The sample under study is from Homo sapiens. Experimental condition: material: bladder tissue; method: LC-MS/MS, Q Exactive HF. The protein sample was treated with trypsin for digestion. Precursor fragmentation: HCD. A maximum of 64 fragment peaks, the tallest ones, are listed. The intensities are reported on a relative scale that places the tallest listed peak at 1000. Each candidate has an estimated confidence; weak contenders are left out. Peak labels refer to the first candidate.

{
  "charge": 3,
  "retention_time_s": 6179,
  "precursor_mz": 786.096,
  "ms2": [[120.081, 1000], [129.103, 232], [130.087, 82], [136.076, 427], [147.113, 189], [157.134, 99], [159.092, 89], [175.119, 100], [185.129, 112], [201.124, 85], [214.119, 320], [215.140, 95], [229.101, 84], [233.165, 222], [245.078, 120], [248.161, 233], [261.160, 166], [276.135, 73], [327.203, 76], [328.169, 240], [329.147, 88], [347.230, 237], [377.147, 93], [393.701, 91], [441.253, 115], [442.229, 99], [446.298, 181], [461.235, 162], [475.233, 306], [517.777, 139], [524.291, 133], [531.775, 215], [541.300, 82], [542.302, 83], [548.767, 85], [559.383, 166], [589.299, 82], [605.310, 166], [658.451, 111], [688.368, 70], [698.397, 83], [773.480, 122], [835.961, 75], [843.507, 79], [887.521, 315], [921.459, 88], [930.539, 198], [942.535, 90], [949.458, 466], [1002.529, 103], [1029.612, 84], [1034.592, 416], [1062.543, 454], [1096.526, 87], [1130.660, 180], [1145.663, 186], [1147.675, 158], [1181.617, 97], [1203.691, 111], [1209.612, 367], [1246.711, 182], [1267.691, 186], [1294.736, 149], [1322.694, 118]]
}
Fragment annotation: imm F 120.081, y1-H2O 129.103, y1-NH3 130.087, imm Y 136.076, y1 147.113, a2 157.134, b2 185.129, internal-VT 201.124, y4-NH3 2+ 215.140, internal-LF-CO 233.165, y2 248.161, internal-LF 261.160, internal-NDV 329.147, y3 347.230, internal-FND 377.147, b7 2+ 393.701, internal-NDVL 442.229, y4 446.298, b8 2+ 475.233, b9 2+ 531.775, y5 559.383, b10 2+ 605.310, y6 658.451, y7 773.480, y8 887.521, a8 921.459, b8 949.458, y9 1034.592, b9 1062.543, y10 1147.675, a10 1181.617, b10 1209.612, y11 1294.736, b11 1322.694
Match: IASRPTC[+57.0215]YLFLFNDVLVVTK
How sure: 0.99
Modifications: carbamidomethylation on C7; Theoretical neutral mass: 2355.2661 Da; Cleavages seen: 14 of 19; Protein match: Rho guanine nucleotide exchange factor 16 (ARHGEF16, Q5VV41); Position in protein: 520-539; Species: Homo sapiens; Observed mass: 2355.266 Da